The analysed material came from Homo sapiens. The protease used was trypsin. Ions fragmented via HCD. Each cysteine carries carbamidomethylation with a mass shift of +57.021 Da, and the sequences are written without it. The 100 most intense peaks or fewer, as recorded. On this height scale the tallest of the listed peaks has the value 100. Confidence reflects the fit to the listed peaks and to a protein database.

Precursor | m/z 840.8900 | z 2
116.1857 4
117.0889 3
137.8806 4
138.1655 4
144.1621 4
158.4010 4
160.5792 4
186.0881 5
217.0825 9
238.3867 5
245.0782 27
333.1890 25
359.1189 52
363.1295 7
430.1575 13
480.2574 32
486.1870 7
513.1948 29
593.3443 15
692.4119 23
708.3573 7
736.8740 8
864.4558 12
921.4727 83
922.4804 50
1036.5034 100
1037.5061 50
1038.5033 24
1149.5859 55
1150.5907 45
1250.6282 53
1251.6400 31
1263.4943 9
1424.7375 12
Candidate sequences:
1) DENATLDGGDVLFTGR via the M+1 peak, probability 0.90
Formula: C70H110N20O28
Matched intensity: 90%
Cleavages seen: 11 of 15
From protein: N(G),N(G)-dimethylarginine dimethylaminohydrolase 1 (DDAH1, O94760)
Taxon: Homo sapiens
Interpreted peaks: [(1036.5034, "y10"), (921.4727, "y9"), (1149.5859, "y11"), (1250.6282, "y12"), (359.1189, "b3"), (922.4804, "y9 13C"), (1037.5061, "y10 13C"), (1150.5907, "y11 13C"), (480.2574, "y4"), (1251.6400, "y12 13C"), (513.1948, "b5-H2O"), (245.0782, "b2"), (333.1890, "y3"), (1038.5033, "y10 13C2"), (692.4119, "y6"), (593.3443, "y5"), (430.1575, "b4"), (864.4558, "y8"), (217.0825, "a2"), (186.0881, "int NA")]